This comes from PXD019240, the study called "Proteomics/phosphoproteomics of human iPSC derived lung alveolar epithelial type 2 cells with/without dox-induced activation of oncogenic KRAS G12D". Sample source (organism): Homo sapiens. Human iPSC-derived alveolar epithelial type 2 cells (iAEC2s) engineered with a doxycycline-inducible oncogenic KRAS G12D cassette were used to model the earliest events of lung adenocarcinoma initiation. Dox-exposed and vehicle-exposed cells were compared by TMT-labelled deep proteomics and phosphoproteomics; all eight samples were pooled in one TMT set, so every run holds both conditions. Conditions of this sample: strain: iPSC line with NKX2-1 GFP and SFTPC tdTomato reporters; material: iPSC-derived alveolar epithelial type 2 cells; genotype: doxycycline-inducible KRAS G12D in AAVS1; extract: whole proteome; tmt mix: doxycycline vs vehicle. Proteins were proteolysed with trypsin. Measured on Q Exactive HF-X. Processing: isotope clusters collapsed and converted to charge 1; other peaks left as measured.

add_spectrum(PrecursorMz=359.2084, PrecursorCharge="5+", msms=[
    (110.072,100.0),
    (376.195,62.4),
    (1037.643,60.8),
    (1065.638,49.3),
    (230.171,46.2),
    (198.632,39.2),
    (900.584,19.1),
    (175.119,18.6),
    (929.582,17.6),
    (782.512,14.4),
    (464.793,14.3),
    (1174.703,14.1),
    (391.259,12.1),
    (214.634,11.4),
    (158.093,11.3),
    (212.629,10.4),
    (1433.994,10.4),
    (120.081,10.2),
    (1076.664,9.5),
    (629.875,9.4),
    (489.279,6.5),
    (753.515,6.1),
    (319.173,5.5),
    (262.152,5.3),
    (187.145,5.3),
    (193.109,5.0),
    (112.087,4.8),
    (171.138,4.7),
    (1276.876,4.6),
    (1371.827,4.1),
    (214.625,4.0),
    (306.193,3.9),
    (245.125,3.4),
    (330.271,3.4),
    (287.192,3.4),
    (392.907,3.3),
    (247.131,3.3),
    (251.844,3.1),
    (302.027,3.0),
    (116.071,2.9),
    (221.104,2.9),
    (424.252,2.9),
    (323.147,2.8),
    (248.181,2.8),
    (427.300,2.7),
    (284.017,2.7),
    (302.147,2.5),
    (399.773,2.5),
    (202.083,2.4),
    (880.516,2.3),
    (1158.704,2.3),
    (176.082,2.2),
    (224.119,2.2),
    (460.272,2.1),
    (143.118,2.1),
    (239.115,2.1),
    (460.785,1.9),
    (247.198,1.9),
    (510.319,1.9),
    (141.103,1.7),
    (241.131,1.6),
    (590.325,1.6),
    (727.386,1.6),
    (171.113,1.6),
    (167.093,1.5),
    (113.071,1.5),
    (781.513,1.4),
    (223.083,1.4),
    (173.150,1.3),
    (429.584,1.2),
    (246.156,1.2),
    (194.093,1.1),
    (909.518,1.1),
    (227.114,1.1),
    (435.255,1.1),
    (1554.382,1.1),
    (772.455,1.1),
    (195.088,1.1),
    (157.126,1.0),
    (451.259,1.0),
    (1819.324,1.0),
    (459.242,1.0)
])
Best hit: (tmt)-GHK(tmt)FHHTIGGSR
Confidence: confident
Calculated monoisotopic mass: 1791.0058 Da
Explained intensity: 65%
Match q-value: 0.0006
From protein: Large ribosomal subunit protein eL15 (RPL15, P61313)
Taxon: Homo sapiens
Assignments: imm. H at 110.072, imm. R-NH3 at 112.087, imm. F at 120.081, IG-CO internal at 143.118, y1-NH3 at 158.093, IG internal at 171.113, y1 at 175.119, GGS internal at 202.083, b2++ at 212.629, HT-H2O internal at 221.104, cleaved tag at 230.171, HT internal at 239.115, y2-NH3 at 245.125, y2 at 262.152, b1 at 287.192, y3-NH3 at 302.147, y3 at 319.173, y4 at 376.195, b3++ at 391.259, b2 at 424.252, b7+++ at 435.255, b4++ at 464.793, y5 at 489.279, y6 at 590.325, y7 at 727.386, a3 at 753.515, b3 at 781.513, a5 at 1037.643, b5 at 1065.638